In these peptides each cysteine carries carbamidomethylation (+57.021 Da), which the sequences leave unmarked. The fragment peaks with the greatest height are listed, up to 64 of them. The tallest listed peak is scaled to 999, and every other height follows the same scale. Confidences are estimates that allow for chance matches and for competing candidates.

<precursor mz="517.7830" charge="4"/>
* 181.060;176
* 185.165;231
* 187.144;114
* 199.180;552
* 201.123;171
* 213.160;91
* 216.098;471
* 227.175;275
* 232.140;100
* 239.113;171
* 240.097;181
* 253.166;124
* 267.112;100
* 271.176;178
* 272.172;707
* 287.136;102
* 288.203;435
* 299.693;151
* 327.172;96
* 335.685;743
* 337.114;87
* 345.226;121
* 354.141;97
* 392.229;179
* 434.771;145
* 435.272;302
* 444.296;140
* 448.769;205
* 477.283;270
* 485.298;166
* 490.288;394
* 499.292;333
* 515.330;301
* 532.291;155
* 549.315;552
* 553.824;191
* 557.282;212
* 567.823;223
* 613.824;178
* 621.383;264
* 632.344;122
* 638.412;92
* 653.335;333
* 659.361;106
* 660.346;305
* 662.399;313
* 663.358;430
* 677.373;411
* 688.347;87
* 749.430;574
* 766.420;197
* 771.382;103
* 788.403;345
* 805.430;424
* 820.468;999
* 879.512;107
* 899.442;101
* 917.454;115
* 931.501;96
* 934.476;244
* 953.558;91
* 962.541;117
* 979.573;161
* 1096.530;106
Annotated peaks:
288.20 y2
435.27 y3
549.32 y4
677.37 y5
805.43 y6
934.48 y7
335.69 b5++
392.23 b6++
448.77 b7++
499.29 b8++
567.82 b9++
632.34 b10++
271.18 y2-NH3
532.29 y4-NH3
660.35 y5-NH3
788.40 y6-NH3
917.45 y7-NH3
253.17 b2-NH3
653.34 b5-NH3
327.17 b5-NH3++
766.42 b6-NH3
879.51 b7-NH3
979.57 b8-H2O
490.29 b8-H2O++
199.18 int LL-CO
227.18 int LL
239.11 int TH
557.28 int RRED
Rank 1: LRREDLLTHEQQNFLR, very high
PTMs: none | Elemental formula: C89H146N30O27 | Calculated monoisotopic mass: 2067.0974 Da | Intensity explained: 50% | Protein: NERD domain-containing protein (LMXM_36_5610, E9ATZ5) | Taxon: Leishmania mexicana | Order not fixed by the main ion series: L1-D5, L15-R16

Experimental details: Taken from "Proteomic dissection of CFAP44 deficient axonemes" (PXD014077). Material from Leishmania mexicana MHOM/GT/2001/U1103 was analysed. The study asks how loss of the axonemal protein CFAP44 changes the protein composition of the Leishmania mexicana flagellar axoneme. Flagellar skeletons were purified from CFAP44 knockout promastigotes and the parental Cas9 T7 line and compared by label-free quantitative proteomics. The sample: strain: MHOM/GT/2001/U1103 Cas9 T7; material: flagellar skeletons (axonemes) of promastigotes; genotype: parental (Cas9 T7); extract: detergent- and salt-insoluble flagellar skeleton fraction. Protease used: trypsin. Instrument: Q Exactive; fragmentation: HCD.